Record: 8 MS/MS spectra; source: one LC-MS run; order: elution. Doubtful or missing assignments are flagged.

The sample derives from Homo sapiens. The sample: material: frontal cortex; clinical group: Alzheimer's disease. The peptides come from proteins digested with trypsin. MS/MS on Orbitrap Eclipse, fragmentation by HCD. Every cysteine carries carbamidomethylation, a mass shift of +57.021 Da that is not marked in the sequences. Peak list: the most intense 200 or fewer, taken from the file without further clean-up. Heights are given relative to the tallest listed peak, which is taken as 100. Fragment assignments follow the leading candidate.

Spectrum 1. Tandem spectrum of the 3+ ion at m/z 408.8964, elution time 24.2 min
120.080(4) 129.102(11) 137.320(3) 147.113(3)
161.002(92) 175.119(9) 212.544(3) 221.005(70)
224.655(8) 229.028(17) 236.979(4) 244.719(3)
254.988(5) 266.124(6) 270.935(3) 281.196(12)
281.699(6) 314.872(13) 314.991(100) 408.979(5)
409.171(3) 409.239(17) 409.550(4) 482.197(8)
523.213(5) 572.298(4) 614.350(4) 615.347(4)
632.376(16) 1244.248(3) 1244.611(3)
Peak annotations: nothing assigned
Leading candidate: not identified
Measured neutral mass: 1223.667 Da

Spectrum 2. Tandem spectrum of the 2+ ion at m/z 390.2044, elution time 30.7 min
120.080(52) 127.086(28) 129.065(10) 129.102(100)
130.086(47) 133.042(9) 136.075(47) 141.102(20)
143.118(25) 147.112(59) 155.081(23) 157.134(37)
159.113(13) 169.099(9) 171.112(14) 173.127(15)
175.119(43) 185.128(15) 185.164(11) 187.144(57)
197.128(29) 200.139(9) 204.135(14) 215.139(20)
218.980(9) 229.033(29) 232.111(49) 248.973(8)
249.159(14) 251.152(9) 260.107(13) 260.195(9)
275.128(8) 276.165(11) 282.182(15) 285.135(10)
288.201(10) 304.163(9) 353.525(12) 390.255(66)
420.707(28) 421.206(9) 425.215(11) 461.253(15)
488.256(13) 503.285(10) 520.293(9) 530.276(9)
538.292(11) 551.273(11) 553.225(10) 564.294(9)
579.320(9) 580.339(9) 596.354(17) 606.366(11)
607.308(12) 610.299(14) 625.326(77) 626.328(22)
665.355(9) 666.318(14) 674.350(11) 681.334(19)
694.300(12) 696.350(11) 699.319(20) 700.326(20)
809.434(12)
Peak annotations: nothing assigned
Leading candidate: no peptide assigned
Measured neutral mass: 778.394 Da

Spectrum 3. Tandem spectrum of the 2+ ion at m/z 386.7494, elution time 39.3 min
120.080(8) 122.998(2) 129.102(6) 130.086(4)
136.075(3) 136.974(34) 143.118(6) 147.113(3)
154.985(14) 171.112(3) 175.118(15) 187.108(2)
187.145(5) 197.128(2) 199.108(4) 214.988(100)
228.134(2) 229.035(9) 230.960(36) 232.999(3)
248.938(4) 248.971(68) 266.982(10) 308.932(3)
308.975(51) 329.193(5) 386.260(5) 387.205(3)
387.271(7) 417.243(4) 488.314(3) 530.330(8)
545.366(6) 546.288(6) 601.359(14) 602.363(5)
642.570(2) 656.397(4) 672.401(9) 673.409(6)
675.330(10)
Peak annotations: nothing assigned
Leading candidate: none found
Measured neutral mass: 771.484 Da

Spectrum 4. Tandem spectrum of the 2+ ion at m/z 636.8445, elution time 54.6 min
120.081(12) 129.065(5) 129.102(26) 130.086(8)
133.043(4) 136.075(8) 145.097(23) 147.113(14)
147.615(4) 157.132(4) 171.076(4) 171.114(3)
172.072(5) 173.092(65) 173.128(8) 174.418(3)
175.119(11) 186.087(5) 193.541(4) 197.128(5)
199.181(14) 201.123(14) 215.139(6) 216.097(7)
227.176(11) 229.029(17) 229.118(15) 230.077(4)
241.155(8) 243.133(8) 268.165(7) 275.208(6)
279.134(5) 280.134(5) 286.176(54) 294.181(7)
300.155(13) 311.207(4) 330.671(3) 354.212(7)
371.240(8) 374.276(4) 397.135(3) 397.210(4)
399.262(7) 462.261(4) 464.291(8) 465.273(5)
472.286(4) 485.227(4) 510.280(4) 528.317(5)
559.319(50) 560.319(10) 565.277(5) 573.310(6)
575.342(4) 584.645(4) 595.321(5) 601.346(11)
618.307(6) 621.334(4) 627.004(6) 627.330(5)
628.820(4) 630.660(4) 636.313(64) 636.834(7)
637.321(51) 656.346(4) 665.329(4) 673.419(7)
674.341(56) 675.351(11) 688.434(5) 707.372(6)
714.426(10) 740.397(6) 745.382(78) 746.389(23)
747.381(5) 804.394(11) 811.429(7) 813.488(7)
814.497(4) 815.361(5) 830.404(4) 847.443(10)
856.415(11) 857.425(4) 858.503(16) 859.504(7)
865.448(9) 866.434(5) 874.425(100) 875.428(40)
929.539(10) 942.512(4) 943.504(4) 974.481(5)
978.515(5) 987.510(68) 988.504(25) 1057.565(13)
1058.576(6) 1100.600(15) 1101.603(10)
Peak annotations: nothing assigned
Leading candidate: no peptide assigned
Measured neutral mass: 1271.674 Da

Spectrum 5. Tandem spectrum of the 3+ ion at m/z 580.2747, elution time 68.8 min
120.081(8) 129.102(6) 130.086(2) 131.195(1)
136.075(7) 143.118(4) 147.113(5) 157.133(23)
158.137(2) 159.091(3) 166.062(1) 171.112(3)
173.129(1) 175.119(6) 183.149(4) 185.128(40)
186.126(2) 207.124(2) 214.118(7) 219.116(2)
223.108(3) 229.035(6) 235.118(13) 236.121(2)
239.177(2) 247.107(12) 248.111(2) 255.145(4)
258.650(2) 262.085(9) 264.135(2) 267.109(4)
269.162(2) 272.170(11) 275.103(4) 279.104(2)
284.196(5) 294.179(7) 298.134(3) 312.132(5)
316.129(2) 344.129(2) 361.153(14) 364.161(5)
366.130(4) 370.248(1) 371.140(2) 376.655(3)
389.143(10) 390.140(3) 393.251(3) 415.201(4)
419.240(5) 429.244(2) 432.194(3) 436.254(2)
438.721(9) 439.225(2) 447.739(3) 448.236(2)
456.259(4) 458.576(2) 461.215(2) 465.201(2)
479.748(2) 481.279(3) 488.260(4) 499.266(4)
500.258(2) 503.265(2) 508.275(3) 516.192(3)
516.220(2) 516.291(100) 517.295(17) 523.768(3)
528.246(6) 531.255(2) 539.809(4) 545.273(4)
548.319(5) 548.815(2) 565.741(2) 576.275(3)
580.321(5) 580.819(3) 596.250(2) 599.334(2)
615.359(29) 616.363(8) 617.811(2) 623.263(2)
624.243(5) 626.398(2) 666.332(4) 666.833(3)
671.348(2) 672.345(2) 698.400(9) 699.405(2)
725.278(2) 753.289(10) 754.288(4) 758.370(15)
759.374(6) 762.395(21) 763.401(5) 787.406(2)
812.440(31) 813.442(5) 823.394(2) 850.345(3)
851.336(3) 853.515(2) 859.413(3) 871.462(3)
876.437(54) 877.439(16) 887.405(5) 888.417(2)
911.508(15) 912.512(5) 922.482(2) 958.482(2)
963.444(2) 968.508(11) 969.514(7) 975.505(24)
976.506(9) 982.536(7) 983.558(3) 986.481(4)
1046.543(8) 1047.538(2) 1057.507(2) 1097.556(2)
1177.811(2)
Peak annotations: nothing assigned
Leading candidate: no peptide assigned
Measured neutral mass: 1737.802 Da
Seems to contain ions of: QYDPHEPISYDVFK (3+), giving 147.113: y1; 294.179: y2; 393.251: y3; 508.275: y4; 758.370: y6; 968.508: y8; 1097.556: y9

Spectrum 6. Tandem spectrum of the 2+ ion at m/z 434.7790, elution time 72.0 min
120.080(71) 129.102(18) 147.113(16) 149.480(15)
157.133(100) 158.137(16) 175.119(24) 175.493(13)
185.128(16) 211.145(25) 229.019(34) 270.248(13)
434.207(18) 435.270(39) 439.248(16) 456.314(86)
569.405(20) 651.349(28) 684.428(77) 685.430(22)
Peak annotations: 147.113: y1 +K; 456.314: y4 +PLV; 569.405: y5 +I; 684.428: y6 +D; 185.128: b2 +AL; 129.102: y1-H2O; 157.133: a2; 211.145: int. IP; 158.137: a2 isotope; 685.430: y6 isotope
Leading candidate: ALDIPLVK - probable
PTMs: none
Explained intensity: 59%
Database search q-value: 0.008
Measured neutral mass: 867.543 Da

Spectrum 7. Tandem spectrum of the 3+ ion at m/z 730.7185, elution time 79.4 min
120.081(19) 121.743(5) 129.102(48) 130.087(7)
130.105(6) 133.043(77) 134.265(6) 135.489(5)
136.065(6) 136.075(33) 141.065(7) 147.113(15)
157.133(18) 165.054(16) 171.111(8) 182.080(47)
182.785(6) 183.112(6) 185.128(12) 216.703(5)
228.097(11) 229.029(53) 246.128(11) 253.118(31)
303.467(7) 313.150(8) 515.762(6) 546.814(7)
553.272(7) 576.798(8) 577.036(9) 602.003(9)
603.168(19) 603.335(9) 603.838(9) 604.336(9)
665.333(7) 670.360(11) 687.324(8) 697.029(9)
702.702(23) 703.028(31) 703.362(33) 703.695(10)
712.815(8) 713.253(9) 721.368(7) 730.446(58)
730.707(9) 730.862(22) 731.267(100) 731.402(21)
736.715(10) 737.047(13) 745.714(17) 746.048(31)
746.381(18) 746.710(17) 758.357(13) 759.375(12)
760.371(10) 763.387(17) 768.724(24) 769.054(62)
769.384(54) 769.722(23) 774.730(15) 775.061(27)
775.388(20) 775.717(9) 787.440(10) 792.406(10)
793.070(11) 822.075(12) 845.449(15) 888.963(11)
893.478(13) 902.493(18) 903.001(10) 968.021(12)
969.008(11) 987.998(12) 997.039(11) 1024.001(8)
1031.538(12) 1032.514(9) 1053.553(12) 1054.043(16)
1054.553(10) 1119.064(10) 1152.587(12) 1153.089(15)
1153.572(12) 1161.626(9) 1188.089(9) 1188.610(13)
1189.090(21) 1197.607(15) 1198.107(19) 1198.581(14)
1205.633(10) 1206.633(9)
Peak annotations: nothing assigned
Leading candidate: no peptide assigned
Measured neutral mass: 2189.134 Da

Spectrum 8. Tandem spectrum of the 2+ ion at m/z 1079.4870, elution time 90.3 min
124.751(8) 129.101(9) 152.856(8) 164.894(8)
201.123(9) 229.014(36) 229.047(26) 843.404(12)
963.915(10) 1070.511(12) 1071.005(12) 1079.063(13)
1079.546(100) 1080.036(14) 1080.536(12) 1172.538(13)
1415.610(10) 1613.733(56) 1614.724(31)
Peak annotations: 843.404: y7; 1172.538: y10 +EEA; 1415.610: y12 +GW; 1613.733: y14 +PT; 1614.724: y14 isotope
Leading candidate: QSTDLPTGWEEAYTFEGAR - uncertain
Measured neutral mass: 2156.959 Da